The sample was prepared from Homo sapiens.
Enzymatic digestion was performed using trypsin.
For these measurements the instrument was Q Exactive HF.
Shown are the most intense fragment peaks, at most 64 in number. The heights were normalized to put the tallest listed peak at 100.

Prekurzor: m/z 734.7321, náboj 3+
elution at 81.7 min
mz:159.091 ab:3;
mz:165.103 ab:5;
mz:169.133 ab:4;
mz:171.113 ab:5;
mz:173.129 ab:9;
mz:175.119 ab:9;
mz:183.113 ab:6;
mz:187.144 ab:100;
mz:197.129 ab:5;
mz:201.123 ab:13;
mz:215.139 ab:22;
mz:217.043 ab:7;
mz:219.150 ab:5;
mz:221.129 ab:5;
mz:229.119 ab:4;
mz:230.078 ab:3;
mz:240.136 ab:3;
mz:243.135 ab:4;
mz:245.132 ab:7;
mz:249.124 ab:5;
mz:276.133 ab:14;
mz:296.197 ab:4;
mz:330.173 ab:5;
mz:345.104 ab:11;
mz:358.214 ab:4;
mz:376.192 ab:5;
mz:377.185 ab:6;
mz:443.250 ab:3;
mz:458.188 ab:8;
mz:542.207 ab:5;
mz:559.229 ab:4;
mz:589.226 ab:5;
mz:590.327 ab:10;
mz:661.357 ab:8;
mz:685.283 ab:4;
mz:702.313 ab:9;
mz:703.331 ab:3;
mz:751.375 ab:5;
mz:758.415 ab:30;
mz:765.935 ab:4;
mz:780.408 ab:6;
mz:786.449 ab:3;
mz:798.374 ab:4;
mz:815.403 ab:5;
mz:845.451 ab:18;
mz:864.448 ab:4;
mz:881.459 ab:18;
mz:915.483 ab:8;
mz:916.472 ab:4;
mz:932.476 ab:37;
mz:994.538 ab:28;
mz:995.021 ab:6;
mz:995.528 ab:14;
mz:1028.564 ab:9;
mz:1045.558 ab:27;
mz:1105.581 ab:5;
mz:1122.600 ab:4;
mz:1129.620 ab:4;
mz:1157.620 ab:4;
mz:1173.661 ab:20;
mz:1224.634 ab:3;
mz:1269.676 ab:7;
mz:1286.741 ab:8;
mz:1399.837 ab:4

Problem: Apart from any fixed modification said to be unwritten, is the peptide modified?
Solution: No, none.

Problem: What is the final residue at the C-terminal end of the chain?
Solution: The residue is arginine (R).

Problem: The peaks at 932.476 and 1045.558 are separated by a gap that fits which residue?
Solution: Gap: 113.082 | Match: leucine or isoleucine (L/I) | Residue mass: 113.084

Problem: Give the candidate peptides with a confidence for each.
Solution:
1. TLDNDIMLIKLSSPATLNSR 99%

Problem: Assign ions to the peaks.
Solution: 175.119: y1; 376.192: y3; 590.327: y5; 661.357: y6; 758.415: y7; 845.451: y8; 932.476: y9; 1045.558: y10; 1173.661: y11; 1286.741: y12; 1399.837: y13; 765.935: y14^2; 994.538: y18^2; 215.139: b2; 559.229: b5; 1157.620: b10; 197.129: b2-18; 542.207: b5-17; 187.144: a2; 1129.620: a10; 173.129: internal LS-28; 183.113: internal LS-18; 201.123: internal LS; 229.119: internal LD; 230.078: internal DN; 245.132: internal IM; 345.104: internal DND; 358.214: internal IML; 458.188: internal LDND

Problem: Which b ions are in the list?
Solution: b2, b5 and b10.